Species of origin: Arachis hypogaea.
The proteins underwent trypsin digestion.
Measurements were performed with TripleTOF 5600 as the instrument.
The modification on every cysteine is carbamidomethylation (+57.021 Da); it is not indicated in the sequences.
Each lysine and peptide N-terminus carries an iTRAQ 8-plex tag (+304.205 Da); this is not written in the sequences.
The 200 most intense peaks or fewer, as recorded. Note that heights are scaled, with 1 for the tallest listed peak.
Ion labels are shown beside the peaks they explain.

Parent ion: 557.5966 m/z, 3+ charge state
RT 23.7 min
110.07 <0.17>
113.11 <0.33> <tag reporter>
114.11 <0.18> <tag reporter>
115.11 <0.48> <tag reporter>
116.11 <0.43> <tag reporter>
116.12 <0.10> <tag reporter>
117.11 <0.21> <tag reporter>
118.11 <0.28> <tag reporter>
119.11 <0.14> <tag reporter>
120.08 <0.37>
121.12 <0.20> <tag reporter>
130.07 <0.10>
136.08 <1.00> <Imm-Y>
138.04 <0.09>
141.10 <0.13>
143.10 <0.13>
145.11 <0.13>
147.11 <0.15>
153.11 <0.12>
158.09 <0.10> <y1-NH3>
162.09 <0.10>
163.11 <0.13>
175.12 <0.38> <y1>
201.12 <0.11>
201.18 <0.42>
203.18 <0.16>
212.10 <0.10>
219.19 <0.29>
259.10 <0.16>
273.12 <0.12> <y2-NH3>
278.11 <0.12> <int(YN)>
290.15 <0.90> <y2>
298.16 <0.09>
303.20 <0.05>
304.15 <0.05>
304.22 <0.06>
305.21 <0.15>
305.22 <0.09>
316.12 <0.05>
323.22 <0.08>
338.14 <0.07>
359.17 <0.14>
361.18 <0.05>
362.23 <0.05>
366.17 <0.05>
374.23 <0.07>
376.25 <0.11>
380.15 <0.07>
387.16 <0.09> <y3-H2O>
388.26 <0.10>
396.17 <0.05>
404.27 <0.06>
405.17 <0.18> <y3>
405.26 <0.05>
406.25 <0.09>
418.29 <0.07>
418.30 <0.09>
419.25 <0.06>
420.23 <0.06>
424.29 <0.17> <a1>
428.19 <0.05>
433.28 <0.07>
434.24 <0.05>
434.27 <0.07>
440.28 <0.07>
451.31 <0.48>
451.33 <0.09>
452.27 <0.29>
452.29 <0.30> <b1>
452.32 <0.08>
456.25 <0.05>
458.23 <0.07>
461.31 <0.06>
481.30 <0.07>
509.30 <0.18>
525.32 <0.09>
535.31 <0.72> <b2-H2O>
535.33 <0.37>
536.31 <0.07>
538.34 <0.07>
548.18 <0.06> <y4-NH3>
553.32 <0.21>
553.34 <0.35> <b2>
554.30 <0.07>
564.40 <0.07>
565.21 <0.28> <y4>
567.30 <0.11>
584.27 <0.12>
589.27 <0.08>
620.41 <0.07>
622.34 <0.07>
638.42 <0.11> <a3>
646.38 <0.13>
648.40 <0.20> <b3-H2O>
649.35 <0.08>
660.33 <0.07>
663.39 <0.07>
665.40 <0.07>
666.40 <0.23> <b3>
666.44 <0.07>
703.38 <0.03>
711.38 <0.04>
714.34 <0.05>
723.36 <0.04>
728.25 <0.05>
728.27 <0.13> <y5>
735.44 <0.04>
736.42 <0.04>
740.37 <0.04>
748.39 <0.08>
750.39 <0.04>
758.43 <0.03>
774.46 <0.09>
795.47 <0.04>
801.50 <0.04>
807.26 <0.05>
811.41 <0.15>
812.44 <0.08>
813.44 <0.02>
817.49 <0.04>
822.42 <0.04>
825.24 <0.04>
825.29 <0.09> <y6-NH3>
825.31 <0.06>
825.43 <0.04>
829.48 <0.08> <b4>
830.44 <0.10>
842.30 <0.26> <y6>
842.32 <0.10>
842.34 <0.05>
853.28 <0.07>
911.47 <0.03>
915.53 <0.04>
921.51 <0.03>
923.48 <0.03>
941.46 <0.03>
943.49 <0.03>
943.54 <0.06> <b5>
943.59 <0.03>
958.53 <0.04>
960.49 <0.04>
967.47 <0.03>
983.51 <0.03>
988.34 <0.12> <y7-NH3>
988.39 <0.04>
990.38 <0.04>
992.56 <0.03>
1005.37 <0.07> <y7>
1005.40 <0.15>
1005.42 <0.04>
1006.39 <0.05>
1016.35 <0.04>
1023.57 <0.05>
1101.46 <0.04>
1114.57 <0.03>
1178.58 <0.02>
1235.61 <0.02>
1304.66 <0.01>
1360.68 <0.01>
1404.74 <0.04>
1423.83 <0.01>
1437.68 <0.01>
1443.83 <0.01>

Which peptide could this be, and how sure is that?
FTIYNYCN(+0.98)DR
Probability correct: 99%